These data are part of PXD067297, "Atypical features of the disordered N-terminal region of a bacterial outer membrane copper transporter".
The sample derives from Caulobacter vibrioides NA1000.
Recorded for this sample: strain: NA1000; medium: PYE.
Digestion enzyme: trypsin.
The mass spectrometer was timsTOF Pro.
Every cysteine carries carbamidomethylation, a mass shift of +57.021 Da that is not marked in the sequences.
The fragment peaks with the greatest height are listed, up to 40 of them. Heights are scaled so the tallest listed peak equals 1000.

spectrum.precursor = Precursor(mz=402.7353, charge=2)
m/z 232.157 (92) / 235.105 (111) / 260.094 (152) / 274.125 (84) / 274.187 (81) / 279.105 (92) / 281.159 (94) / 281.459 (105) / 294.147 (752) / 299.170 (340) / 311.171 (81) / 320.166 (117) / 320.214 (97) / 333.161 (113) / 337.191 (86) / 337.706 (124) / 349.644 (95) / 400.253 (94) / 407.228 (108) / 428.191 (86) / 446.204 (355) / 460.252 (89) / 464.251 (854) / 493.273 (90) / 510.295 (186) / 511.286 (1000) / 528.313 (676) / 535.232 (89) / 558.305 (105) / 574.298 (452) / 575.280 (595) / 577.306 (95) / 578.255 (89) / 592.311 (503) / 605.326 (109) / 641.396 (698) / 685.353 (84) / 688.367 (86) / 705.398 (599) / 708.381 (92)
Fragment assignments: y2 (294.147) | int. LQG (299.170) | y4-CH4SO (400.253) | y3 (407.228) | int. QGLM(ox) (446.204) | y4 (464.251) | y5-CH4SO (528.313) | y5-NH3 (575.280) | y5 (592.311) | y6-CH4SO (641.396) | y6-NH3 (688.367) | y6 (705.398)
Candidate peptides:
- VLQGLM(ox)K: 99%
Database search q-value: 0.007
Protein match: Low-affinity zinc transport protein (CCNA_00323, A0A0H3C3B1)
Taxon: Caulobacter vibrioides
Observed mass: 803.456 Da